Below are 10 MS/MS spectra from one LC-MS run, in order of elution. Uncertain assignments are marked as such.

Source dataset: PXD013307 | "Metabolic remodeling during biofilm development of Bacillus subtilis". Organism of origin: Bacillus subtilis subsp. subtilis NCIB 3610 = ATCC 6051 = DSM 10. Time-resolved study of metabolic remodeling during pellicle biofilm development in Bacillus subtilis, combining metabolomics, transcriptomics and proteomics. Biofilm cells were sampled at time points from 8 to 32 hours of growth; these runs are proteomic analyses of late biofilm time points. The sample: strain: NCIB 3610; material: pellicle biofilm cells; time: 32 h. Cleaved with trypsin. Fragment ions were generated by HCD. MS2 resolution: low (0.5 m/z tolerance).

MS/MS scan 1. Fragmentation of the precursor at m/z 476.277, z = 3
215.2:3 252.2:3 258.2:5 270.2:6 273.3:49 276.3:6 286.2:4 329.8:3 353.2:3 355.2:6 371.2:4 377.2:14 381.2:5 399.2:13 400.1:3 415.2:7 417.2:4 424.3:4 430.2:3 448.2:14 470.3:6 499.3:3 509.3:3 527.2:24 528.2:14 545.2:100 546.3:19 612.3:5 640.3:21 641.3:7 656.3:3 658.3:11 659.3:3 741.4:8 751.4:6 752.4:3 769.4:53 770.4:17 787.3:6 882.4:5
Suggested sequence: KIIDGLEIPATEK
Certainty: secure, 99%
Lower-ranked matches: none
Protein's organism: Bacillus subtilis
Peak assignments:
ion	m/z
y5²⁺	273.3
y6²⁺	329.8
b3	355.2
y3	377.2
y4-H2O	430.2
y4	448.2
a5	499.3
b5-H2O	509.3
b5	527.2
y5	545.2
y5 13C	546.3
b6	640.3
b6 13C	641.3
y6	658.3
y6 13C	659.3
b7-H2O	751.4
b7	769.4
b7 13C	770.4
y7	787.3

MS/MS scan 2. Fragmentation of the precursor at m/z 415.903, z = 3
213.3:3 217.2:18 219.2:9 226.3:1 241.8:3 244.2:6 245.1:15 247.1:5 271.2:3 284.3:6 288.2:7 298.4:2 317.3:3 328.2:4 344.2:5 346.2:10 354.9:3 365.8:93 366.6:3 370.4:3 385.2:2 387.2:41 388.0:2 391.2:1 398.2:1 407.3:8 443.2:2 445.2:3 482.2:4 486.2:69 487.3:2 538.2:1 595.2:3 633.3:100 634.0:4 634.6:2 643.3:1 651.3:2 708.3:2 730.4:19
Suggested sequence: RMHGIIFFPK
Certainty: probable, 90%
Lower-ranked matches: none
Protein's organism: Bacillus subtilis
Peak assignments:
ion	m/z
b3²⁺	213.3
b4²⁺	241.8
y2	244.2
b2-NH3	271.2
b2	288.2
b5²⁺	298.4
b6-NH3²⁺ or b6-H2O²⁺	346.2
b6²⁺	354.9
b3-H2O	407.3
b4	482.2
b5	595.2

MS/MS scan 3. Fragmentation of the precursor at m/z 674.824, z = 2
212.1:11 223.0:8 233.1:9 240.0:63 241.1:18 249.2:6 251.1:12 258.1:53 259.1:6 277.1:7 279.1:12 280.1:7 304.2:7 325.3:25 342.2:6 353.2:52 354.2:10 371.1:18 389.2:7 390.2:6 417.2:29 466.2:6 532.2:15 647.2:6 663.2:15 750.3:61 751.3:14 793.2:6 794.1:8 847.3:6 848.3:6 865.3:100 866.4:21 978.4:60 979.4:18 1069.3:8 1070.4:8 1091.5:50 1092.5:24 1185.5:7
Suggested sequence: EQLLDSMDLER
Certainty: secure, 99%
Lower-ranked matches: none
Protein's organism: Bacillus subtilis
Peak assignments:
ion	m/z
b2-H2O	240.0
b2	258.1
y2	304.2
b3-H2O	353.2
b3	371.1
y3	417.2
b4-H2O	466.2
y4	532.2
y5	663.2
y6	750.3
y6 13C	751.3
y7-H2O	847.3
y7	865.3
y7 13C	866.4
y8	978.4
y8 13C	979.4
y9	1091.5
y9 13C	1092.5

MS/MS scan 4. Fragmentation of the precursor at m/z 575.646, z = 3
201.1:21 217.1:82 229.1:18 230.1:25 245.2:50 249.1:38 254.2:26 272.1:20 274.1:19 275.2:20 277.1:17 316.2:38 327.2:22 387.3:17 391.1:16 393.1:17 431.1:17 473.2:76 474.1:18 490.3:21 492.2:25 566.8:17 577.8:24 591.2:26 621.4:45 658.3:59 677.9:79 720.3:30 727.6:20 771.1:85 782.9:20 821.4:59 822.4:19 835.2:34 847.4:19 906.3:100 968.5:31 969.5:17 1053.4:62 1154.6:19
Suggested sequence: ALSVLSDAFYGQPTKK
Certainty: secure, 99%
Lower-ranked matches: none
Protein's organism: Bacillus subtilis
Peak assignments:
ion	m/z
b3-H2O	254.2
b3	272.1
y2	275.2
y4	473.2
y4 13C	474.1
y10²⁺	577.8
y11²⁺	621.4
y6	658.3
y12²⁺	677.9
y13²⁺	727.6
y14²⁺	771.1
y7	821.4
y7 13C	822.4
y8	968.5
y8 13C	969.5
y10	1154.6

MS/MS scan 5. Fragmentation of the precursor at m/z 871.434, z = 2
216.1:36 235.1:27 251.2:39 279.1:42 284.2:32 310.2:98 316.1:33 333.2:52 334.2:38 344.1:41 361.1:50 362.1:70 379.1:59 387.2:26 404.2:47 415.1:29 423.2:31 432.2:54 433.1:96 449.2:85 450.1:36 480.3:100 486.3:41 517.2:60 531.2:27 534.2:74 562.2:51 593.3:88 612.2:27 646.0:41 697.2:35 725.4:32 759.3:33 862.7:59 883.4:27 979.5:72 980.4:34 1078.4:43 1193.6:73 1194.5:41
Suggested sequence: QSYAVDVGYNQLAWK
Certainty: secure, 99%
Lower-ranked matches: none
Protein's organism: Bacillus subtilis
Peak assignments:
ion	m/z
b2	216.1
y2	333.2
b3-H2O	361.1
b3-NH3	362.1
b3	379.1
y3-NH3	387.2
y3	404.2
b4-H2O	432.2
y4	517.2
b5-H2O	531.2
y6	759.3
precursor-H2O²⁺	862.7
y8	979.5
y8 13C	980.4
y9	1078.4
y10	1193.6
y10 13C	1194.5

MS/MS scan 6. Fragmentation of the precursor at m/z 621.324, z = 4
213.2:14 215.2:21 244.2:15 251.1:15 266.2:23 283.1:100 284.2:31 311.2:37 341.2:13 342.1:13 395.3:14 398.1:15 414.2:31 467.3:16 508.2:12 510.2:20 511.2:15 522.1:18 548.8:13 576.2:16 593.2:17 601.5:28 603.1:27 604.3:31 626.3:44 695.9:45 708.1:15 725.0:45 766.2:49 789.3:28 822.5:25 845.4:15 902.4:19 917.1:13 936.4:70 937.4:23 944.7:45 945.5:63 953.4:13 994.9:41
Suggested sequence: FYSPVGGMITIDHKPITDYSLK
Certainty: probable, 90%
Lower-ranked matches: none
Protein's organism: Bacillus subtilis
Peak assignments:
ion	m/z
a2	283.1
b2	311.2
b3	398.1
y4	510.2
y14³⁺ or b15³⁺	548.8
b5-H2O	576.2
y10²⁺	601.5
y19³⁺	695.9
y20³⁺	725.0
y13²⁺	766.2
y14²⁺ or b15²⁺	822.5
y8	936.4
y8 13C	937.4
y17²⁺	944.7
y18²⁺	994.9

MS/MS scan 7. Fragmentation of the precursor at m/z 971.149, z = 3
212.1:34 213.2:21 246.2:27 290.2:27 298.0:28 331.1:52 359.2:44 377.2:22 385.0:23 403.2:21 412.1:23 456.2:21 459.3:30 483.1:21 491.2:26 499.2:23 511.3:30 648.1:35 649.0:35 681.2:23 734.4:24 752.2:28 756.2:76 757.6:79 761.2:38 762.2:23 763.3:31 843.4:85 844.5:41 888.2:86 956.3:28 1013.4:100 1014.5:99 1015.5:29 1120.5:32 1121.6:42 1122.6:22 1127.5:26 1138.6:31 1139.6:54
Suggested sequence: EKHDELWSLPGGFC(+57.02)EIGLSPAENVVK
Certainty: probable, 90%
Lower-ranked matches: none
Protein's organism: Bacillus subtilis
Peak assignments:
ion	m/z
y2	246.2
b3-H2O or b6²⁺	377.2
y4	459.3
b6-H2O	734.4
b6	752.2
y7	756.2
y8	843.4
y8 13C	844.5
y9	956.3
y10	1013.4
b9-H2O	1120.5
b9	1138.6

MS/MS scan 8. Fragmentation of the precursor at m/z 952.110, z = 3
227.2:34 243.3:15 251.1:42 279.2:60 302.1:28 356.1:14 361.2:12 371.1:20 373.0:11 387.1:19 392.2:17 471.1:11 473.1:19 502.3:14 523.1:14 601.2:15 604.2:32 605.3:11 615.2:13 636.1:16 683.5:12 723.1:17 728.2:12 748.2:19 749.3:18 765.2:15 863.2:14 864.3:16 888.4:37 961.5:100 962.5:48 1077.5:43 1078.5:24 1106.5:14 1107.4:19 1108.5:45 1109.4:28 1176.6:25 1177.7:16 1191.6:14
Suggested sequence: TAEVPEEDAFSFSPLGAGGDISTTWNR
Certainty: uncertain, 60%
Lower-ranked matches: none
Peak assignments:
ion	m/z
b3	302.1
y14²⁺	723.1
y10	1106.5
b11	1176.6

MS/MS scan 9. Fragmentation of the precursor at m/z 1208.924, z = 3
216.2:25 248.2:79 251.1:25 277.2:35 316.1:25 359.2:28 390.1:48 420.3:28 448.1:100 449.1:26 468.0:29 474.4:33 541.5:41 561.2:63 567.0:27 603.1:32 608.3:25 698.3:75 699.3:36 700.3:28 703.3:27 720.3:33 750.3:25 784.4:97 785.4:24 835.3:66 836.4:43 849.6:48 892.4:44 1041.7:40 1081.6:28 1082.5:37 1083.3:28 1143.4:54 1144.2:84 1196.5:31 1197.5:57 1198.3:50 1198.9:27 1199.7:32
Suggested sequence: EGFETGLNIHLEPYELSQEELDFVHHLAETK
Certainty: probable, 90%
Lower-ranked matches: none
Protein's organism: Bacillus subtilis
Peak assignments:
ion	m/z
y2	248.2
b3-H2O	316.1
y3-H2O	359.2
y4	448.1
y4 13C	449.1
y8²⁺	468.0
y9²⁺	541.5
y5	561.2
b6-H2O	603.1
y6	698.3
y6 13C	699.3
y13²⁺	784.4
y7	835.3
y7 13C	836.4
y15²⁺	892.4
y9	1081.6
y19²⁺	1143.4
y10	1196.5
y20-NH3²⁺ or y20-H2O²⁺	1198.9

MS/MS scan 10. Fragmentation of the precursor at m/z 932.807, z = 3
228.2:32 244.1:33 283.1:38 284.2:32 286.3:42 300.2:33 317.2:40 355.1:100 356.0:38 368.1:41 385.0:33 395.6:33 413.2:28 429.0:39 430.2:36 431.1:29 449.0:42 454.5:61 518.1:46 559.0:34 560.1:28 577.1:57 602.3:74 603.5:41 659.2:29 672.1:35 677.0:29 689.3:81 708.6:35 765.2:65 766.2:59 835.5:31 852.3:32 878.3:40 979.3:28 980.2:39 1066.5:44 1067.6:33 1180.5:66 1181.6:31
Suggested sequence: QGNIYIYPEQVYFNSTLYGDLGLK as its M+1 isotope
Certainty: probable, 90%
Lower-ranked matches: none
Peak assignments:
ion	m/z
b3-NH3	283.1
y3	317.2
b4	413.2
y4	430.2
y6	602.3
b6	689.3
y7	765.2
b7	852.3
y8	878.3
y9	979.3
y10	1066.5
y10 13C	1067.6
y11	1180.5
y11 13C	1181.6